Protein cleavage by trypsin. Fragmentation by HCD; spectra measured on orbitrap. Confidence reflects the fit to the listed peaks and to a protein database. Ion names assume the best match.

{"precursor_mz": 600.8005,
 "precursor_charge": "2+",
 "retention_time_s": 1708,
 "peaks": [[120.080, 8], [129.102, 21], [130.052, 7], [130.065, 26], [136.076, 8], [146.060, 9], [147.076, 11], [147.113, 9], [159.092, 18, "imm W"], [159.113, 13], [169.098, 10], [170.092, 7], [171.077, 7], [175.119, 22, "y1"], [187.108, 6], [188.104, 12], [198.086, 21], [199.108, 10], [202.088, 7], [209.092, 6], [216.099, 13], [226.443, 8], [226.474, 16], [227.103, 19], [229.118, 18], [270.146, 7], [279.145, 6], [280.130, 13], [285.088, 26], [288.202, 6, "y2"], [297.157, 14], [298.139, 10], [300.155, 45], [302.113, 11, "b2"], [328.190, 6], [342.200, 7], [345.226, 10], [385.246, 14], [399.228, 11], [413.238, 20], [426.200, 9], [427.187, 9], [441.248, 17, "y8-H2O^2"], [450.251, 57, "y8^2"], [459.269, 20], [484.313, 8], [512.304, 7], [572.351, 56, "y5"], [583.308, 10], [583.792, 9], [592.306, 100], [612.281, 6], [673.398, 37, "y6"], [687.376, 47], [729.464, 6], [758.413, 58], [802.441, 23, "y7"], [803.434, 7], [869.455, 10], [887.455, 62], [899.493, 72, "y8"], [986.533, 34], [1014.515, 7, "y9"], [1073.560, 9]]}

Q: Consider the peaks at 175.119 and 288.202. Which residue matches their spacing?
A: Subtraction gives 113.083, which matches the residue mass of leucine or isoleucine (L/I) (113.084).

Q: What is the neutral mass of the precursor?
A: Applying (m/z − 1.00728) × 2 yields 1199.586 Da.

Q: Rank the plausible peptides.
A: WDPETGQVIR [good, 90%]